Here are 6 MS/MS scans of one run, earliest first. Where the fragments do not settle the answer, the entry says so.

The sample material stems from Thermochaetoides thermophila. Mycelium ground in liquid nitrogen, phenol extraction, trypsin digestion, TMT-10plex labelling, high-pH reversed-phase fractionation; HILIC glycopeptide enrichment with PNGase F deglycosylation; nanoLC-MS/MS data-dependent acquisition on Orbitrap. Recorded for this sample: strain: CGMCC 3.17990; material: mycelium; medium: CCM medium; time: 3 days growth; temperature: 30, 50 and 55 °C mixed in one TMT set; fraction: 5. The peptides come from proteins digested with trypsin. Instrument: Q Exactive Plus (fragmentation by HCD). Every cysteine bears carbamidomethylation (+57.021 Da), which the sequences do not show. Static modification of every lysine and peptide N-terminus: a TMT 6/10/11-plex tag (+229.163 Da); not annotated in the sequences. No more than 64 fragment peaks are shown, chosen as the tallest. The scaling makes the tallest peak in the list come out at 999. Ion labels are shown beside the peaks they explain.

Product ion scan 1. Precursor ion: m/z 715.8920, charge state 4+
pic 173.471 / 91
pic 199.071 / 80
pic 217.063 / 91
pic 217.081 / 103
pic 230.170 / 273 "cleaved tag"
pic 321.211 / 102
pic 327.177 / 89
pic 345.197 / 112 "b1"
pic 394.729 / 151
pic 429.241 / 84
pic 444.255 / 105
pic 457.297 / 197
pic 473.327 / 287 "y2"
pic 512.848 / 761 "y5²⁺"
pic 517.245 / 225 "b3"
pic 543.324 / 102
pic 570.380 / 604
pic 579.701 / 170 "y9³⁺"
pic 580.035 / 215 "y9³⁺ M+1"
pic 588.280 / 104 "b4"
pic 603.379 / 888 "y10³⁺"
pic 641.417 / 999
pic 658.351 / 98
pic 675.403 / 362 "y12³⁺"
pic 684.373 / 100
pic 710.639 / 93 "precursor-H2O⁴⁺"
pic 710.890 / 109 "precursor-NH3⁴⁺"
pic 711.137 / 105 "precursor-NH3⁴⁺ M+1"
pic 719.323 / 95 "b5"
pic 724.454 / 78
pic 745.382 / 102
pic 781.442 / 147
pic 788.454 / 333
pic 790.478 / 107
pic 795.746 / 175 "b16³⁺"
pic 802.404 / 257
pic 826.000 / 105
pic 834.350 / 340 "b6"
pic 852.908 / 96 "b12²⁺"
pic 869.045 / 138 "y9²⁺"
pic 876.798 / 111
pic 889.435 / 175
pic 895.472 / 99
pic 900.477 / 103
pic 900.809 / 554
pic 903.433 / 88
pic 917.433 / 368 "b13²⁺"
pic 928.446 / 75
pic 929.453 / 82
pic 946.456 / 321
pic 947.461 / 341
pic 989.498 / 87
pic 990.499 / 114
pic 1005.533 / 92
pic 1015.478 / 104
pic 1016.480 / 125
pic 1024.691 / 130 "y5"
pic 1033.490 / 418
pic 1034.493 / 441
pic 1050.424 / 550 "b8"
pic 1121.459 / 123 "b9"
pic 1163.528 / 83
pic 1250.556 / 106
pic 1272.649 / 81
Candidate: DGDAMDTDAPKEEPPKPK via the M+3 peak [firm]
Intensity explained: 43%
Measured neutral mass: 2859.539 Da (M+3 peak)

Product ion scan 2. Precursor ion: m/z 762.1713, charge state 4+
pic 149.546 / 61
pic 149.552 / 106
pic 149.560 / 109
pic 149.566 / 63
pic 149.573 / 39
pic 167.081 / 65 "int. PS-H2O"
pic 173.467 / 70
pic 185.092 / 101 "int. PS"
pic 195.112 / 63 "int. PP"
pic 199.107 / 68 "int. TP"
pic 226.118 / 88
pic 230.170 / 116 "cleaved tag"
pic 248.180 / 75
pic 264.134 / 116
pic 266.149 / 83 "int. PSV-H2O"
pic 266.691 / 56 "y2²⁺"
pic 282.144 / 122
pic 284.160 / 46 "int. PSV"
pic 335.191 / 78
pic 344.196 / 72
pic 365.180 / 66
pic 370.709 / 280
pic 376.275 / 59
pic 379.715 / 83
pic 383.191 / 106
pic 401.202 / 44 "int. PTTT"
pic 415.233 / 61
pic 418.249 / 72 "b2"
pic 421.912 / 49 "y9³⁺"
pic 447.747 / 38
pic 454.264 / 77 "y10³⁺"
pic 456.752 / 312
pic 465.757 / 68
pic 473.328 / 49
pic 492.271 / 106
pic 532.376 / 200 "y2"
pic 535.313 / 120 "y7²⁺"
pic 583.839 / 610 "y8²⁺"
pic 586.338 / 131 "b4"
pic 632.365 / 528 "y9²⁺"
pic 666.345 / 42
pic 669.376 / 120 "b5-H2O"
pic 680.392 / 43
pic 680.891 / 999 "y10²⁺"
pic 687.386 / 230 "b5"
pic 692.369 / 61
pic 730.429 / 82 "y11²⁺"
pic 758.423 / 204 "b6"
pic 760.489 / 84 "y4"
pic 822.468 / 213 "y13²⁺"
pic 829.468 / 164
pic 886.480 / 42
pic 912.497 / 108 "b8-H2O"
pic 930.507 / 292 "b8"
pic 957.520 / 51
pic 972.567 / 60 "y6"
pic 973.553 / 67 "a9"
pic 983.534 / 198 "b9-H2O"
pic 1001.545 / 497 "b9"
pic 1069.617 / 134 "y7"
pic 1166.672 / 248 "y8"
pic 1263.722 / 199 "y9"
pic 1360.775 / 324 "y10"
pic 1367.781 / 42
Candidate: STPATAATAPTTTPSVPPPPPDLDKR via the M+1 peak [firm]
Intensity explained: 71%
Measured neutral mass: 3044.656 Da (M+1 peak)

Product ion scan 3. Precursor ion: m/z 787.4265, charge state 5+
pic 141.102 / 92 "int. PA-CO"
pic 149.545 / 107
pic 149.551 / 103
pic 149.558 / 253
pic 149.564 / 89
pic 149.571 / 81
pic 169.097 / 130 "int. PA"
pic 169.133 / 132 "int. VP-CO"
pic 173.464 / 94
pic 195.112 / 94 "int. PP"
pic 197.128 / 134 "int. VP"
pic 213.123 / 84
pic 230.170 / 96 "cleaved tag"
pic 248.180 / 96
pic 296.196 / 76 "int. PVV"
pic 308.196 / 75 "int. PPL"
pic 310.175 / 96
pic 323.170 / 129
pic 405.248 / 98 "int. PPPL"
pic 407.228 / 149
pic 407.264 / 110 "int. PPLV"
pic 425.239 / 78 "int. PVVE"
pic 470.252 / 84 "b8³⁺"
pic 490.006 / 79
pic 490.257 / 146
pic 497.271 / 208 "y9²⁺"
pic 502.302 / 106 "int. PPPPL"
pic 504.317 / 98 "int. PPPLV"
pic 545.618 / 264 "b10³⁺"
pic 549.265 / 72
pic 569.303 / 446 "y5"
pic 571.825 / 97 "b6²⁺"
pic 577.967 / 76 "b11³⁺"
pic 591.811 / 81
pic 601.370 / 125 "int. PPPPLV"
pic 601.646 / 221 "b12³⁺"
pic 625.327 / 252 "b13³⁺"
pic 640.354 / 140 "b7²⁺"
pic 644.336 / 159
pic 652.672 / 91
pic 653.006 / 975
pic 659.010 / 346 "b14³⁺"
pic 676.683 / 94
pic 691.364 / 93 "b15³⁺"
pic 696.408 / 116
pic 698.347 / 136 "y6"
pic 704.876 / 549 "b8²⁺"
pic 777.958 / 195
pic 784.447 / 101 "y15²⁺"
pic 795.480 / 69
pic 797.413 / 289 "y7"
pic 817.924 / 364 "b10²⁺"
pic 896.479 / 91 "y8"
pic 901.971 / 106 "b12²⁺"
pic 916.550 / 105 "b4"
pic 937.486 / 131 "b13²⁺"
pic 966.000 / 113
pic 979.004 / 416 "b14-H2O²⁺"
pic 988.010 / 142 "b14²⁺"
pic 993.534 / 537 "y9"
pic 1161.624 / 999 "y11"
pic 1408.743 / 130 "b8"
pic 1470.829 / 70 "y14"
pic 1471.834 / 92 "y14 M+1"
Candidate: KEAEPEHEPEPAATPPPPPPLVPAPVVEPAPER via the M+3 peak [firm]
Intensity explained: 70%
Measured neutral mass: 3932.096 Da (M+3 peak)

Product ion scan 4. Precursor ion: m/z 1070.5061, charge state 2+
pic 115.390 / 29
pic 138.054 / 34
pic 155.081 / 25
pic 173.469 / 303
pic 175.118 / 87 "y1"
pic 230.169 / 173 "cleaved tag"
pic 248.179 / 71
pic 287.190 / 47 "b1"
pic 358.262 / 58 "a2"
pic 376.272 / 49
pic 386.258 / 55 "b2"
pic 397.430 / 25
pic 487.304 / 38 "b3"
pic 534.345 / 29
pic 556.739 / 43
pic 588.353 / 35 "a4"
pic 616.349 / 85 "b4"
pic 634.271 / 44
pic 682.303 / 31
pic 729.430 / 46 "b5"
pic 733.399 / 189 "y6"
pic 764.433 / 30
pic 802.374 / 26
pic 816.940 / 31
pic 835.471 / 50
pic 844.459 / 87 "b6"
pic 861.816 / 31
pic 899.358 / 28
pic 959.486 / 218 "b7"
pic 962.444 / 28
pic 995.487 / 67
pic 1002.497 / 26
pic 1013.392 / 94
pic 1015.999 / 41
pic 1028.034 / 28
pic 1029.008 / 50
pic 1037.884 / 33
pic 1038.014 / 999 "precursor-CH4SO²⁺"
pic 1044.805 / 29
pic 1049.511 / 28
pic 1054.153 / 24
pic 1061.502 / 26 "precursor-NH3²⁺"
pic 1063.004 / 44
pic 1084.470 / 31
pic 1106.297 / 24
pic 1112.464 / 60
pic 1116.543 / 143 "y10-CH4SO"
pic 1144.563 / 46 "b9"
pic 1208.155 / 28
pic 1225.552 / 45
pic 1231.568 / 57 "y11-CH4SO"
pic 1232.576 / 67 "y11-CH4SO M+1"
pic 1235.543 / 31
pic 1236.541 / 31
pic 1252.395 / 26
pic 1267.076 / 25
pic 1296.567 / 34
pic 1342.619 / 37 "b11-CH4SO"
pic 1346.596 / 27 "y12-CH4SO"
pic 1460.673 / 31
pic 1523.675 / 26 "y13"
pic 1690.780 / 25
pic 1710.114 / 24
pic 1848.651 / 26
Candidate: GVTELDDGQM[Oxidation]DTCIAIR via the M+1 peak [fair]; else GVTELDDGQ[Deamidated]M[Oxidation]DTCIAIR [speculative]
Either deamidation, or the instrument picked a heavier isotope.
Measured neutral mass: 2138.998 Da (M+1 peak)

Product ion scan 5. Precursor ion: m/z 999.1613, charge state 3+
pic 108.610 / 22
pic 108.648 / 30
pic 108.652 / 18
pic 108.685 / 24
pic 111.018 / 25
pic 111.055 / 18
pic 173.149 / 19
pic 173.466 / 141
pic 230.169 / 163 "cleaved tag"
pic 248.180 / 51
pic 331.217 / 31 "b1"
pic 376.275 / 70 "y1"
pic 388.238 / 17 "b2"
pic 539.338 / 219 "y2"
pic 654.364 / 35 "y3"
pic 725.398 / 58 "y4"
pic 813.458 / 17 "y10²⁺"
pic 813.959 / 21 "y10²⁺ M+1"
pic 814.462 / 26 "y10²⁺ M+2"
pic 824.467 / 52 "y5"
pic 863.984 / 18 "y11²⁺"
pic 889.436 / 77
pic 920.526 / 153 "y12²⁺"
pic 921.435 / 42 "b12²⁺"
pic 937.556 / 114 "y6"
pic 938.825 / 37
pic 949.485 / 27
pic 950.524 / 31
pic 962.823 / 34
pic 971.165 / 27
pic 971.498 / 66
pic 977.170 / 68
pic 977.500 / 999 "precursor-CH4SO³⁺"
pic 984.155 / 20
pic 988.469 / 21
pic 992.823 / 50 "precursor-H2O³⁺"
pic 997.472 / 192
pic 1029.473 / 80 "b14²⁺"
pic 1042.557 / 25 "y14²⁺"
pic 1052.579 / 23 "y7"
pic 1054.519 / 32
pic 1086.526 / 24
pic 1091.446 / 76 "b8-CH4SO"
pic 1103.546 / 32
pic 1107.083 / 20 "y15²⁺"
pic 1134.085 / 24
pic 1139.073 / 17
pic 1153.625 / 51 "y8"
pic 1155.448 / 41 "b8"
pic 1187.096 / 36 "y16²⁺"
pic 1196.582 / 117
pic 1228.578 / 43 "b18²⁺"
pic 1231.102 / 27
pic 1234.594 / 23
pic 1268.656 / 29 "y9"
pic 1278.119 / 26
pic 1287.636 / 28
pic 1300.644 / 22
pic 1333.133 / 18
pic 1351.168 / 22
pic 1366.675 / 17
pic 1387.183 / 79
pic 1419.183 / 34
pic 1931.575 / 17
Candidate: TGM[Oxidation]SCEEDLTKDTDIVADYK via the M+1 peak [firm]
Intensity explained: 62%
Measured neutral mass: 2994.462 Da (M+1 peak)

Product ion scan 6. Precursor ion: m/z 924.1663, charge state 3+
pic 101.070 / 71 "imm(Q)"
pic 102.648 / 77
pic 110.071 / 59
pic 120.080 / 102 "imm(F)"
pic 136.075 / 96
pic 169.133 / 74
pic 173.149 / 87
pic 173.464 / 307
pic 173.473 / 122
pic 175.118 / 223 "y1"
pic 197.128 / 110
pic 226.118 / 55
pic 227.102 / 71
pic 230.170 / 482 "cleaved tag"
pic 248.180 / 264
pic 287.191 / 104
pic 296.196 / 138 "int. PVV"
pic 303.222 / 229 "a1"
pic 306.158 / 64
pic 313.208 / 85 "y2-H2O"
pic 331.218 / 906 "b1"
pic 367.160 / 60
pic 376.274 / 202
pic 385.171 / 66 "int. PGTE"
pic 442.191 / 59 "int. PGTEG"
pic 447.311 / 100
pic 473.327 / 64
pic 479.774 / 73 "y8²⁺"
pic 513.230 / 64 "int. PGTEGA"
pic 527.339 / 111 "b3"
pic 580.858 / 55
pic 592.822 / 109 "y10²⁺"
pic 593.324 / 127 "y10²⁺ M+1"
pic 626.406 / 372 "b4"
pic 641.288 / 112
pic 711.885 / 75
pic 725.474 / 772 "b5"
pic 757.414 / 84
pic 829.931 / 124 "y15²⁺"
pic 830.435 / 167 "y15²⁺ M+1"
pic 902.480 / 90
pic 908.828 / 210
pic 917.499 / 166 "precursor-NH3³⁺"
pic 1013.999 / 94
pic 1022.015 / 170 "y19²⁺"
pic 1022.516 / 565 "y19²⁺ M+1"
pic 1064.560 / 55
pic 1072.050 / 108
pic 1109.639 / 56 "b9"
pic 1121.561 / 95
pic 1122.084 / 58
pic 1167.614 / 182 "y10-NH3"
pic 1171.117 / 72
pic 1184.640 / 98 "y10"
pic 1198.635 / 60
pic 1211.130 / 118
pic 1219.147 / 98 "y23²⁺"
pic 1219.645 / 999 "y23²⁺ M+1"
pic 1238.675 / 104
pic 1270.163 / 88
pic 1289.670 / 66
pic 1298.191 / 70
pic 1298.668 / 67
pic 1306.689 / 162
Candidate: TPVVVPGTEGAQFAPEVQATIDRR via the M+3 peak [tentative]; else TPVVVPGTEGAQ[Deamidated]FAPEVQATIDRR via the M+2 peak [speculative]
Either deamidation, or the instrument picked a heavier isotope.
Measured neutral mass: 2769.477 Da (M+3 peak)